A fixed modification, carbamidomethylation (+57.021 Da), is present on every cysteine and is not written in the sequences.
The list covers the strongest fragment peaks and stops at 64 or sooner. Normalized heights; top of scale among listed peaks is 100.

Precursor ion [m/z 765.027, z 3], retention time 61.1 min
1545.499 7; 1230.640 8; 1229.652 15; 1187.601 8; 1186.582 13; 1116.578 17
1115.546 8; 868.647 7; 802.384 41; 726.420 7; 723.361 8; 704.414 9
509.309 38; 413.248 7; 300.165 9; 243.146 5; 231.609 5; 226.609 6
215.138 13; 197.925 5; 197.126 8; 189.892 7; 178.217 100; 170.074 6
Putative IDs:
#1 ELEQYGQCVAAK(gg)PESWQR: 0.60
Neutral mass: 2292.059 Da
What each peak is: 802.384 is y(6) | 215.138 is a(2) | 1186.582 is y(9) | 1115.546 is y(8) | 723.361 is y(11) 2+

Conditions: Sample source (organism): Homo sapiens. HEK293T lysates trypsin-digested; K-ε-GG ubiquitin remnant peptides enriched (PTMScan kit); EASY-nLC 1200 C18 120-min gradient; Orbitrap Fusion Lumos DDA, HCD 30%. Sample conditions: strain: HEK293T; material: cells; genotype: mysterin ATPase mutant (K2426A/K2775A) overexpression; extract: K-ε-GG ubiquitin remnant peptide enrichment. Peptides were generated by digestion with trypsin. The instrument in this experiment was Orbitrap Fusion Lumos; ions were fragmented by HCD.